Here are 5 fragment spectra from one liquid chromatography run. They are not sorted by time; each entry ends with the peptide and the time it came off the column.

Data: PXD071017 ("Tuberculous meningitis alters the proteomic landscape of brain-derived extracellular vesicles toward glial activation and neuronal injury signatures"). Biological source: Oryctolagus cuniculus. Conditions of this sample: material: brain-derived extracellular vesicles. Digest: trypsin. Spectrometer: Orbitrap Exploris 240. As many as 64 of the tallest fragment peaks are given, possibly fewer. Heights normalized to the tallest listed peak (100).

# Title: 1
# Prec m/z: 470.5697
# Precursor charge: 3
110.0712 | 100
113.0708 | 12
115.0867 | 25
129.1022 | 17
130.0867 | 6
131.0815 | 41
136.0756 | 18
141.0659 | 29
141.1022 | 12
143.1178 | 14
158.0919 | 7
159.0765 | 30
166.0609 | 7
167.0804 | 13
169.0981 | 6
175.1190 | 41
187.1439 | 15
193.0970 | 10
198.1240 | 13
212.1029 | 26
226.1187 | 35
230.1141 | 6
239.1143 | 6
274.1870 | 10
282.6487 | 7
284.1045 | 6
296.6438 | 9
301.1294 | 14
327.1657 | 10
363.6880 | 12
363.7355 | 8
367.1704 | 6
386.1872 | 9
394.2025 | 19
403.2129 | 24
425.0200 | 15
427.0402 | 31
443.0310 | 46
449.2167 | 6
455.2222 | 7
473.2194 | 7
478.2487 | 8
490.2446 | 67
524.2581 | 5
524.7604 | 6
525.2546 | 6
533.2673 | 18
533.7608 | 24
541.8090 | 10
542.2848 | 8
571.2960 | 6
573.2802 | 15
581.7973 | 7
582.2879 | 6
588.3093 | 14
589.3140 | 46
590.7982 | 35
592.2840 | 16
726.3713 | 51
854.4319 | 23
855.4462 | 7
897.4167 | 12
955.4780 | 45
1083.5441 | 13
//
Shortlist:
* ASAPQTQHVSPMR [almost certain]
Identified fragments:
mz,ion
110.0712,imm(H)
131.0815,a2
141.0659,b2-H2O
141.1022,internal AP-CO
158.0919,y1-NH3
159.0765,b2
169.0981,internal AP
175.1190,y1
198.1240,internal PQ-CO
212.1029,b3-H2O
226.1187,internal PQ
230.1141,b3
327.1657,b4
363.6880,y6++
367.1704,internal TQH
386.1872,y3-NH3
394.2025,y10+++
403.2129,y3
455.2222,b5
473.2194,y4-NH3
490.2446,y4
533.2673,y9-H2O++
533.7608,y9-NH3++
581.7973,y10-H2O++
582.2879,y10-NH3++
589.3140,y5
590.7982,y10++
592.2840,internal PQTQH
726.3713,y6
854.4319,y7
955.4780,y8
1083.5441,y9
Elution time: 23.7 minutes

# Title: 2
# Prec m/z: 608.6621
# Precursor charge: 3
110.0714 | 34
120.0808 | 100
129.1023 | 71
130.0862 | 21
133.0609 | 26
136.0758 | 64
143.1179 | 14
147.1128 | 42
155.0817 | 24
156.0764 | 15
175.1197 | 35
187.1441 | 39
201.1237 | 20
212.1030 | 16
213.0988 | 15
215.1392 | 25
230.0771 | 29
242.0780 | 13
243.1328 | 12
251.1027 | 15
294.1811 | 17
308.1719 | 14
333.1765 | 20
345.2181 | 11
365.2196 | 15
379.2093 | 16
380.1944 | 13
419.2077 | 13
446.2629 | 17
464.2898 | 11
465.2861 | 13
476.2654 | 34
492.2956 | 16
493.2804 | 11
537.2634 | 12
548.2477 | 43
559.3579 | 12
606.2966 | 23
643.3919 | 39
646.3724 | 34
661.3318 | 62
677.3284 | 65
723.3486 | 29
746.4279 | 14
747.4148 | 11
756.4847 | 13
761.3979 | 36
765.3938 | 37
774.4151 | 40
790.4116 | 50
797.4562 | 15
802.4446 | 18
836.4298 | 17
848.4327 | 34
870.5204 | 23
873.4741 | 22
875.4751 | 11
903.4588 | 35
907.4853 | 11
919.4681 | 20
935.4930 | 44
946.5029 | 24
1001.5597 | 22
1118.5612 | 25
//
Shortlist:
* VAHALSEGLGVIAC[+57.0215]IGEK [almost certain]
Identified fragments:
mz,ion
110.0714,imm(H)
129.1023,y1-H2O
130.0862,y1-NH3
143.1179,a2
147.1128,y1
308.1719,b3
333.1765,y3
379.2093,b4
446.2629,y4
492.2956,b5
606.2966,y5
677.3284,y6
765.3938,b8
790.4116,y7
935.4930,b10
946.5029,y9
Probably mixed in: RFDEILEASDGIMVAR, charge 3, m/z 607.98; its peaks: y1 175.1197, y4 476.2654, b4 548.2477, y6 646.3724, b5 661.3318, y7 761.3979, b6 774.4151, y8 848.4327, b7 903.4588, y9 919.4681
Elution time: 56.7 minutes

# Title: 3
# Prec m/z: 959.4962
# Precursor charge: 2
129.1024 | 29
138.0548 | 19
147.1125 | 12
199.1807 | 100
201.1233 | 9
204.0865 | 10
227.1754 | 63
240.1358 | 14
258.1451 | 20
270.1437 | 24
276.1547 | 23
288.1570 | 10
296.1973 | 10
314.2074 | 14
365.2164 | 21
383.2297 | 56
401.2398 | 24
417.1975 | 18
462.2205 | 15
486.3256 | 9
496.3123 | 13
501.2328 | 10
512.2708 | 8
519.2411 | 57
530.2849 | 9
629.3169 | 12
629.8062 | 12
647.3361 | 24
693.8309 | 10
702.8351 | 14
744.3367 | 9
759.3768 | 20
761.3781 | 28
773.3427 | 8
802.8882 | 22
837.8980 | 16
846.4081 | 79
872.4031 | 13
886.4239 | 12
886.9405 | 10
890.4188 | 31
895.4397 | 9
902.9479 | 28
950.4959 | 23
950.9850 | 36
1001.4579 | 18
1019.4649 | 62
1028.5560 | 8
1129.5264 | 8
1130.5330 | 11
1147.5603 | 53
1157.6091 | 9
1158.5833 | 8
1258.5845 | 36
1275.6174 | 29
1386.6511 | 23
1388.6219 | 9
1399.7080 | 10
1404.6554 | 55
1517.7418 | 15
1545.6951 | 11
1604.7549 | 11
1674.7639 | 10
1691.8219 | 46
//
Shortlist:
* IISSIEQKEENKGGEEK [almost certain]
Identified fragments:
mz,ion
129.1024,y1-H2O
147.1125,y1
199.1807,a2
201.1233,internal IS
227.1754,b2
258.1451,y2-H2O
270.1437,internal ISS-H2O
276.1547,y2
288.1570,internal ISS
296.1973,b3-H2O
314.2074,b3
383.2297,b4-H2O
401.2398,b4
417.1975,internal SSIE
462.2205,y4
496.3123,b5-H2O
501.2328,y5-H2O
519.2411,y5
629.3169,y6-H2O
629.8062,y11-NH3++
647.3361,y6
693.8309,y12-H2O++
702.8351,y12++
759.3768,y13++
761.3781,y7
802.8882,y14++
837.8980,y15-NH3++
846.4081,y15++
872.4031,y8-H2O
890.4188,y8
902.9479,y16++
950.4959,prec-H2O++
950.9850,prec-NH3++
1001.4579,y9-H2O
1019.4649,y9
1028.5560,b9
1130.5330,y10-NH3
1147.5603,y10
1157.6091,b10
1258.5845,y11-NH3
1275.6174,y11
1386.6511,y12-H2O
1404.6554,y12
1517.7418,y13
1674.7639,y15-NH3
1691.8219,y15
Elution time: 23.9 minutes

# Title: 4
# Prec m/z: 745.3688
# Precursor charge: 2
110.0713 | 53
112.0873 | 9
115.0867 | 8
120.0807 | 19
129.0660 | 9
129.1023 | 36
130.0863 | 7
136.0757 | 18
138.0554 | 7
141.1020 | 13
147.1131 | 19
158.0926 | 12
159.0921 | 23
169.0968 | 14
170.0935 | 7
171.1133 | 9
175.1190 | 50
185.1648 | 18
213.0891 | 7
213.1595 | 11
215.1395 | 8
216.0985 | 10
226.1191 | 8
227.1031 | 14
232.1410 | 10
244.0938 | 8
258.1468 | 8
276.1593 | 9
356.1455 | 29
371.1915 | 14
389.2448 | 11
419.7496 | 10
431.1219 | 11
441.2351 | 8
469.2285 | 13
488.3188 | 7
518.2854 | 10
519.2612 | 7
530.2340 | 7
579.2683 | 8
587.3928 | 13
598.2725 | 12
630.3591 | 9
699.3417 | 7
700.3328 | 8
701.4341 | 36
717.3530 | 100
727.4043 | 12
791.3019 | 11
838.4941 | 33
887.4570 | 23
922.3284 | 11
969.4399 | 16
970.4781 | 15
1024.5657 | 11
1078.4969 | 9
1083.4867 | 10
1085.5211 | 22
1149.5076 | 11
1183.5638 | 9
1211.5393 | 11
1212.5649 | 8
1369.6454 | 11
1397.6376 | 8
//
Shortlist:
* VLQDM[+15.9949]GLPTGTEGR [almost certain]
Identified fragments:
mz,ion
112.0873,imm(R-NH3)
158.0926,y1-NH3
175.1190,y1
185.1648,a2
213.1595,b2
232.1410,y2
699.3417,y7-H2O
700.3328,y7-NH3
717.3530,y7
887.4570,y9
1085.5211,y11-CH4SO
1149.5076,y11
Probably mixed in: GNSDRPLNDNQWHNVVITR, charge 3, m/z 745.70; its peaks: y4 488.3188, b5 530.2340, y6 701.4341, y7 838.4941, b9 969.4399, y8 1024.5657, b10 1083.4867, b11 1211.5393
Elution time: 39.8 minutes

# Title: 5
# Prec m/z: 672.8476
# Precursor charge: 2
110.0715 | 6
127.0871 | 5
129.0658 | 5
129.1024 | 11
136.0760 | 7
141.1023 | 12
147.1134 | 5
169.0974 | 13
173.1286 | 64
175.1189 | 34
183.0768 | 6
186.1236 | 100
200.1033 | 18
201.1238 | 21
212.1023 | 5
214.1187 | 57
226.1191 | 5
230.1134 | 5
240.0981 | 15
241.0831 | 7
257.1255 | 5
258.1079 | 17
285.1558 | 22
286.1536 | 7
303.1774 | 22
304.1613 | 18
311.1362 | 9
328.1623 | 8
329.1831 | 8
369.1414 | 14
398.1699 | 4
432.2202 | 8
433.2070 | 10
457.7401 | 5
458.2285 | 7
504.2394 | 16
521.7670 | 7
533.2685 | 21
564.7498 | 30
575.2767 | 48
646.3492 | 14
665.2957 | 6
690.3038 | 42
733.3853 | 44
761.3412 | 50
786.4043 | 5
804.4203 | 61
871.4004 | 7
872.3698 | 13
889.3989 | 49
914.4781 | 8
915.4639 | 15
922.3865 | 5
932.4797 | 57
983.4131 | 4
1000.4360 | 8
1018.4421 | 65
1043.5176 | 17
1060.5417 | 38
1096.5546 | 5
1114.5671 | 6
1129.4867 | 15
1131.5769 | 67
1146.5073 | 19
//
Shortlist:
* NVAQQASLTEQR [almost certain]
Identified fragments:
mz,ion
175.1189,y1
186.1236,a2
200.1033,internal AQ
214.1187,b2
230.1134,internal EQ-CO
240.0981,internal EQ-H2O
257.1255,internal QQ
258.1079,internal EQ
285.1558,b3
286.1536,y2-NH3
303.1774,y2
328.1623,internal AQQ
432.2202,y3
457.7401,y8-H2O++
458.2285,y8-NH3++
521.7670,y9-H2O++
533.2685,y4
646.3492,y5
733.3853,y6
786.4043,y7-H2O
804.4203,y7
932.4797,y8
1043.5176,y9-NH3
1060.5417,y9
1131.5769,y10
Probably mixed in: SLQEQADAAEER, charge 2, m/z 673.81; its peaks: b2 201.1238, y2 304.1613, b3 329.1831, y3 433.2070, y4 504.2394, y5 575.2767, y6 690.3038, y7 761.3412, y8 889.3989, y9 1018.4421, y10 1146.5073
Elution time: 28.7 minutes